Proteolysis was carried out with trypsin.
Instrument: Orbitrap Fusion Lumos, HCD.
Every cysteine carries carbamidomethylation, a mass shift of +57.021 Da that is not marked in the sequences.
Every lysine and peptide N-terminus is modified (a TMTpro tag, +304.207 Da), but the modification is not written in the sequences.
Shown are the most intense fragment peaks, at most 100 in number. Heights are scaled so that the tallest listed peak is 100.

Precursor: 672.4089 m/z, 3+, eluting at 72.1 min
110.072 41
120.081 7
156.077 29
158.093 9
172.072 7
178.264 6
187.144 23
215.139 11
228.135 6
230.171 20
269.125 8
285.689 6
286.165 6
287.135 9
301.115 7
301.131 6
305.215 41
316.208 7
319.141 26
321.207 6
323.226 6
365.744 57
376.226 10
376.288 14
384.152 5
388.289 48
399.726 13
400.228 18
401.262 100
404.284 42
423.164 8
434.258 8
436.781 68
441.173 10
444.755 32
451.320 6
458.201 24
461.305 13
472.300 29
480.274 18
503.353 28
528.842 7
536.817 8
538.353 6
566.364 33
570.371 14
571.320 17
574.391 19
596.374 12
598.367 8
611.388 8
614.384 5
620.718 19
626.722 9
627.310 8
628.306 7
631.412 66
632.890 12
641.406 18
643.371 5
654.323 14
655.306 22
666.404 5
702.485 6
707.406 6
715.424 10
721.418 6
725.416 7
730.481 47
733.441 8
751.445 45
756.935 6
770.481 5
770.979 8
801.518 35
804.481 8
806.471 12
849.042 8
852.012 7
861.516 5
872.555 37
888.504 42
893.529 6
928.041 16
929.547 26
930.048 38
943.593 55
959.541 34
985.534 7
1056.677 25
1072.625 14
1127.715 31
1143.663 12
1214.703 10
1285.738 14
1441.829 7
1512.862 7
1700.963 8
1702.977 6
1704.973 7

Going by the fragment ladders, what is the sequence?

Since the precursor at m/z 672.4089 has charge 3+, its neutral mass is 2014.205 Da.

y series, read from the C-terminus, beginning at water plus a proton (19.018):
y1 156.077: +137.059 = H
y2 319.141: +163.064 = Y
y3 751.445: +432.304 = K(+304.21)
y4 888.504: +137.059 = H
y5 959.541: +71.037 = A
y6 1072.625: +113.084 = L/I
y7 1143.663: +71.038 = A
y8 1214.703: +71.040 = A
y9 1285.738: +71.035 = A
y(n) 1441.829: +156.091 = a gap (could be R, or G + V, in either order)
y(n) 1512.862: +71.033 = A
MH+ - last y ion: 502.35 = a gap consistent with V + V, after taking off the terminal +304.21

b series, reading in from the N-terminus, initial value a proton (1.007):
b1 404.284: +403.277 = V with the terminal +304.21
b2 503.353: +99.069 = V
b3 574.391: +71.038 = A
b4 631.412: +57.021 = G
b5 730.481: +99.069 = V
b6 801.518: +71.037 = A
b7 872.555: +71.037 = A
b8 943.593: +71.038 = A
b9 1056.677: +113.084 = L/I
b10 1127.715: +71.038 = A

VVAGVAAALAHKYH is the matched peptide, and its calculated mass is 2014.197 Da. The steps do not tell L from I, so the letters chosen there are not shown by the ladders.

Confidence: confident, 99%
Peak labels: 156.08 y(1), 319.14 y(2), 751.45 y(3), 376.23 y(3)++, 888.50 y(4), 444.76 y(4)++, 959.54 y(5), 480.27 y(5)++, 1072.63 y(6), 536.82 y(6)++, 1143.66 y(7), 1214.70 y(8), 1285.74 y(9), 643.37 y(9)++, 1441.83 y(11), 721.42 y(11)++, 1512.86 y(12), 756.94 y(12)++, 806.47 y(13)++, 404.28 b(1), 503.35 b(2), 574.39 b(3), 631.41 b(4), 730.48 b(5), 801.52 b(6), 872.56 b(7), 943.59 b(8), 1056.68 b(9), 1127.72 b(10), 632.89 b(11)++, 849.04 b(12)++, 301.13 y(2)-H2O, 376.29 a(1), 702.49 a(5), 666.40 precursor-H2O+++, 228.14 internal VAG, 570.37 internal HK, 596.37 internal KY, 641.41 internal AHK, 110.07 imm H, 305.22 cleaved tag